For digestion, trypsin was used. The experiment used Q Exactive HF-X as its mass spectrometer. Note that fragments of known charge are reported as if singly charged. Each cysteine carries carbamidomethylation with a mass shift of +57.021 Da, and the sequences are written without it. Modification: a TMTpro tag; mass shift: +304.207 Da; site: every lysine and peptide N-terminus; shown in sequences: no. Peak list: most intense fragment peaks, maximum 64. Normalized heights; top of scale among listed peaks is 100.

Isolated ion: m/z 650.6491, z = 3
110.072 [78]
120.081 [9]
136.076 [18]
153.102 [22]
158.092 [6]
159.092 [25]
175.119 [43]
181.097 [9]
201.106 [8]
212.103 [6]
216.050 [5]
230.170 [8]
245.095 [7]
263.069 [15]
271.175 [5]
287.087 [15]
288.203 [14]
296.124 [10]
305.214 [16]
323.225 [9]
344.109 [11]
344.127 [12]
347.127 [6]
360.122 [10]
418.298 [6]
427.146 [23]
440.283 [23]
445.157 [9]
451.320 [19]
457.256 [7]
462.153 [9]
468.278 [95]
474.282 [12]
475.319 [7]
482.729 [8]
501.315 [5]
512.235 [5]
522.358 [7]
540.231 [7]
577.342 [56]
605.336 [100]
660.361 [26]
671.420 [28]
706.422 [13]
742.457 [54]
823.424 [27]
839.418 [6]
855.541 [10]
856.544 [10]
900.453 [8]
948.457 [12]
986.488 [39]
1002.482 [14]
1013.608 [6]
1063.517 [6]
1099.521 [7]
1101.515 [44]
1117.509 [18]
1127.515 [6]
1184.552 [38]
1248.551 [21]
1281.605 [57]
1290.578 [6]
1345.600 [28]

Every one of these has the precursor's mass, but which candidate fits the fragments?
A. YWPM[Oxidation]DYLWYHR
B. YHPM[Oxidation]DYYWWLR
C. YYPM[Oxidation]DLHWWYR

B, namely YHPM[Oxidation]DYYWWLR. Match counts for b and y ions: 2 for A, 14 for B and 2 for C.

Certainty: almost certain, 99%
Explained peaks: 605.336 [b(2)]; 468.278 [b(1)]; 110.072 [imm(H)]; 1281.605 [y(9)-CH4SO]; 577.342 [a(2)]; 1101.515 [y(7)]; 175.119 [y(1)]; 986.488 [y(6)]; 1184.552 [y(8)-CH4SO]; 1345.600 [y(9)]; 823.424 [y(5)]; 660.361 [y(4)]; 159.092 [imm(W)]; 440.283 [a(1)]; 1248.551 [y(8)]; 136.076 [imm(Y)]; 305.214 [tag ion]; 263.069 [M[Oxidation]D internal]; 288.203 [y(2)]; 474.282 [y(3)]; 360.122 [PM[Oxidation]D internal]; 482.729 [b(5)++]; 900.453 [b(5)-CH4SO]; 1099.521 [a(6)]; 245.095 [PM[Oxidation] internal]; 457.256 [y(3)-NH3]; 1063.517 [b(6)-CH4SO]; 1290.578 [b(7)]; 158.092 [y(1)-NH3]; 1127.515 [b(6)]; 271.175 [y(2)-NH3]